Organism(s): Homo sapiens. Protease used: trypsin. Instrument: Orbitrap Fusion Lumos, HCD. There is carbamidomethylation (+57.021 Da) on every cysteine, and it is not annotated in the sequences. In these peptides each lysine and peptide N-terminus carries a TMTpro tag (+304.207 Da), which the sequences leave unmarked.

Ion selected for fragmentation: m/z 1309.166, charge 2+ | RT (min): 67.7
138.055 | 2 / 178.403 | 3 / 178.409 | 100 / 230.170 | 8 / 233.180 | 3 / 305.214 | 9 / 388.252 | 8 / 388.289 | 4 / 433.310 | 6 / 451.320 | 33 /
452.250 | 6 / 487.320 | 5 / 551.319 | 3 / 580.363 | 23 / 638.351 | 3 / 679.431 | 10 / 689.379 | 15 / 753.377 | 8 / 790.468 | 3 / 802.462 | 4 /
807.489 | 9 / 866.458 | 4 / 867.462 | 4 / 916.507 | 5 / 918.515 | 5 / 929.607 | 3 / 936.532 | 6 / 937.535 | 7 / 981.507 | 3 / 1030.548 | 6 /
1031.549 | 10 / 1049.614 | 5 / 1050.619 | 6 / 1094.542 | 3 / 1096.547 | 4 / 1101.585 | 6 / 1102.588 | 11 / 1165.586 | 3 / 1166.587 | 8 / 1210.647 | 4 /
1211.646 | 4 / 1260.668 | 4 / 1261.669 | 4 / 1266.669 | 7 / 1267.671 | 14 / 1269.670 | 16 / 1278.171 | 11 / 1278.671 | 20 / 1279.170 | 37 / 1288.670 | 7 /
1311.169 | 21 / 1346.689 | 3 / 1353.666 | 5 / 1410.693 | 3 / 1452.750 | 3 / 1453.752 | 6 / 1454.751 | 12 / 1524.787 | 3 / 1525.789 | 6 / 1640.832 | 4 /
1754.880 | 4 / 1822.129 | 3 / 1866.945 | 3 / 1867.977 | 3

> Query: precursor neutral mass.
A neutral mass of 2616.317 Da follows from (m/z − 1.00728) × 2.

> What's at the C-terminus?
K = lysine.

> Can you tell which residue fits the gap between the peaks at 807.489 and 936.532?
A difference of 129.043 is observed; it matches glutamate (E), residue mass 129.043.

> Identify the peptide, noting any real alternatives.
M(ox)VSDINNAWGCLEQVEK (prob. 99%)

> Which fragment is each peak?
tag ion (305.214); y1-H2O (433.310); y1 (451.320); b1 (452.250); b2-CH4SO (487.320); b2 (551.319); y2 (580.363); b3 (638.351); y3 (679.431); b4-CH4SO (689.379); b4 (753.377); y4-NH3 (790.468); b5-CH4SO (802.462); y4 (807.489); b5 (866.458); b5 M+1 (867.462); b6-CH4SO (916.507); y5-H2O (918.515); y5 (936.532); b7-CH4SO (1030.548); y6 (1049.614); b7 (1094.542); b8-CH4SO (1101.585); b8 (1165.586); y8 (1266.669); y9 (1452.750)

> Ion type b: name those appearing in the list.
b1, b2, b3, b4, b5, b7 and b8.

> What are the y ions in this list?
y1, y2, y3, y4, y5, y6, y8 and y9.

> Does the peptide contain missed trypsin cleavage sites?
None present.

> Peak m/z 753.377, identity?
The ion at m/z 753.377 is b4, corresponding to the first 4 residues (MVSD), charge 1+.